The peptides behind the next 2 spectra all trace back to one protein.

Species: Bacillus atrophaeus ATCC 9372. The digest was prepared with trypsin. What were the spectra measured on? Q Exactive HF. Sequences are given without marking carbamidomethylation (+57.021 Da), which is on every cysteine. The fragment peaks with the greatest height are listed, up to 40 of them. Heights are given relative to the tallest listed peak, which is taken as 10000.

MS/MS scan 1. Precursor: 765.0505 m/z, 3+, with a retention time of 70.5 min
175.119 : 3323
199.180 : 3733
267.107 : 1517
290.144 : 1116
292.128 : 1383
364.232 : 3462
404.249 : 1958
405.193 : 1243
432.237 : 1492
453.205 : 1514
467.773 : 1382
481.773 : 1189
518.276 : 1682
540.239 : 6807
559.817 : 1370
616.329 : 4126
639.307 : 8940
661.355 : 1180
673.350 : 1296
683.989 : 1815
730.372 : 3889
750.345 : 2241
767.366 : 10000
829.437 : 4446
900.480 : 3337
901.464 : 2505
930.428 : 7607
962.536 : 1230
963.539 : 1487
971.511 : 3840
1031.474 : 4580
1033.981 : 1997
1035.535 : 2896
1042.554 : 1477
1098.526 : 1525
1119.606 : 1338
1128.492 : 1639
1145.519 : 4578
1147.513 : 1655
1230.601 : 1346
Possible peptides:
#1 LIHEGKLEDINTYQVSYDR (99%)
Annotated peaks: y1 175.12, a2 199.18, internal HE 267.11, y2 290.14, internal YQ 292.13, b3 364.23, y3 453.21, b9++ 518.28, y4 540.24, y5 639.31, b12-H2O++ 673.35, y6-NH3 750.35, y6 767.37, y7 930.43, y8 1031.47, y17++ 1033.98, b9 1035.54, y9-NH3 1128.49, y9 1145.52

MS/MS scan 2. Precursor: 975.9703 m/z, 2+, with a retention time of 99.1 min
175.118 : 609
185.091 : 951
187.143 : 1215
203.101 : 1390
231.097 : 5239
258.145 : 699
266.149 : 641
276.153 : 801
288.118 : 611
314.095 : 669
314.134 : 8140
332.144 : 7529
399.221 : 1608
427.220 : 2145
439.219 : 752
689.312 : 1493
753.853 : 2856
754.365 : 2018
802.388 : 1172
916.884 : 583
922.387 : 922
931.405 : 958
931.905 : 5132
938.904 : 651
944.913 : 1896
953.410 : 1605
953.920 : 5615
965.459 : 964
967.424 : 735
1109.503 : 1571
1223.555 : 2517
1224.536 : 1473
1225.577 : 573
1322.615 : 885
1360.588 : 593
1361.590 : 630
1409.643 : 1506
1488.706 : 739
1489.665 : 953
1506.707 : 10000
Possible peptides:
#1 TETIPSVNGSYLSYYEK (99%)
Annotated peaks: internal PS 185.09, a2 203.10, b2 231.10, y2-H2O 258.15, y2 276.15, b3-H2O 314.13, b3 332.14, internal TIPS 399.22, b4-H2O 427.22, y3 439.22, y5 689.31, y13++ 753.85, y6 802.39, y7 965.46, y9 1109.50, y10 1223.56, y11 1322.62, y12 1409.64, y13-H2O 1488.71, y13-NH3 1489.67, y13 1506.71

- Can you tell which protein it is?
  Oxidoreductase (BATR1942_14725, A0ABM5M1E2).

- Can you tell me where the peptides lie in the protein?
  LIHEGKLEDINTYQVSYDR (135-153), TETIPSVNGSYLSYYEK (290-306).

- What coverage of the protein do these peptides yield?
  36 of the 348 residues, or 10%.